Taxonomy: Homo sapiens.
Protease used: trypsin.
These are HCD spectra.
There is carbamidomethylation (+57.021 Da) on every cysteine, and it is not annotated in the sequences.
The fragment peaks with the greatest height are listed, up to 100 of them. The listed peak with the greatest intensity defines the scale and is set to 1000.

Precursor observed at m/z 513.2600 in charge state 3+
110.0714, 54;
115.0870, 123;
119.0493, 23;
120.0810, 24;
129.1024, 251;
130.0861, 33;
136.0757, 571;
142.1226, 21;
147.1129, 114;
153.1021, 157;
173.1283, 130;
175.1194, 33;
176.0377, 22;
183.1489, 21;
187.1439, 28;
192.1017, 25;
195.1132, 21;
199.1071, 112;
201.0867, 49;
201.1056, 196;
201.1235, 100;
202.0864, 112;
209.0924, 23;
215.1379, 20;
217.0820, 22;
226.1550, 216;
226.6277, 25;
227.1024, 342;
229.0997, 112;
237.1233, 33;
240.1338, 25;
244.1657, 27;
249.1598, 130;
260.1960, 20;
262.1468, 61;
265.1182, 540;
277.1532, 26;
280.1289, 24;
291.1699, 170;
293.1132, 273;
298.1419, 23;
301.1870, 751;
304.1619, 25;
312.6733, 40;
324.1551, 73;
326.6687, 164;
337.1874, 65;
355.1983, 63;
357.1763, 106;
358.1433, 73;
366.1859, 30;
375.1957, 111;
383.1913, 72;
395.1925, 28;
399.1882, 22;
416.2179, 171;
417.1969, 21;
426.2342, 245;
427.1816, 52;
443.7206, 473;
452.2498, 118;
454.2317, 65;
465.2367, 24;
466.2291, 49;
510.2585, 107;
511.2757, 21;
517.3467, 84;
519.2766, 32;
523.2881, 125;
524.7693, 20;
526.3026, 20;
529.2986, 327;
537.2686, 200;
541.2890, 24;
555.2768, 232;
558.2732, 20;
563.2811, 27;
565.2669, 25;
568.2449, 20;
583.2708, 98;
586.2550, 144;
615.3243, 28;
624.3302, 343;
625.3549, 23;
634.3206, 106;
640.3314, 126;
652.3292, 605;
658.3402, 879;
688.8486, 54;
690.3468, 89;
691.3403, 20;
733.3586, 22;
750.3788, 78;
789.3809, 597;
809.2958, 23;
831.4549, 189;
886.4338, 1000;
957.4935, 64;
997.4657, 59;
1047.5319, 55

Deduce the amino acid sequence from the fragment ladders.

For the precursor at m/z 513.2600 in charge state 3+, the neutral mass is 1536.758 Da.

From the C-terminus, the y series, with water plus one proton (19.018) as its origin:
y1 147.1129: +128.0951 = K
y2 244.1657: +97.0528 = P
y3 301.1870: +57.0213 = G
y4 416.2179: +115.0309 = D
y5 529.2986: +113.0807 = L/I
y6 658.3402: +129.0416 = E
y7 789.3809: +131.0407 = M
y8 886.4338: +97.0529 = P
Delta (MH+ - last y): 651.33 = a gap, not read here

Stepping through the b ions from the N-terminus, beginning from a proton (1.007):
b2 226.1550: +225.1477 = possibly K + P
b3 355.1983: +129.0433 = E
b4 426.2342: +71.0359 = A
b5 523.2881: +97.0539 = P
b6 652.3292: +129.0411 = E

Combined: <gap 225.1477>EAPEPMELDGPK. These steps give only the mass of each gap. Read L as L or I.

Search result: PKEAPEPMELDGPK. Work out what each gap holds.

225.1477 = PK (calculated 225.148)
Peptide mass: 1536.749 Da (calculated).

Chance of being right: 90%
Fragment ions:
y8 886.4338
y6 658.3402
y3 301.1870
b6 652.3292
y7 789.3809
y8^2 443.7206
internal PE 227.1024
y5 529.2986
y1-H2O 129.1024
b4 426.2342
b2 226.1550
internal PM-CO 201.1056
y4 416.2179
b6^2 326.6687
internal PMELD 586.2550
y6-H2O 640.3314
b5 523.2881
y1 147.1129
internal PM 229.0997
internal PE-CO 199.1071
b7^2 375.1957
b6-H2O 634.3206
internal EPM 358.1433
internal PEP 324.1551
internal LDGP 383.1913
b3-H2O 337.1874
b3 355.1983
b5^2 262.1468
y9-H2O 997.4657
internal EAPE 427.1816
internal EA 201.0867
y1-NH3 130.0861
b7-H2O^2 366.1859
y7^2 395.1925
y2 244.1657
internal EAP-H2O 280.1289
internal EAP 298.1419
internal PE-H2O 209.0924
y4-NH3 399.1882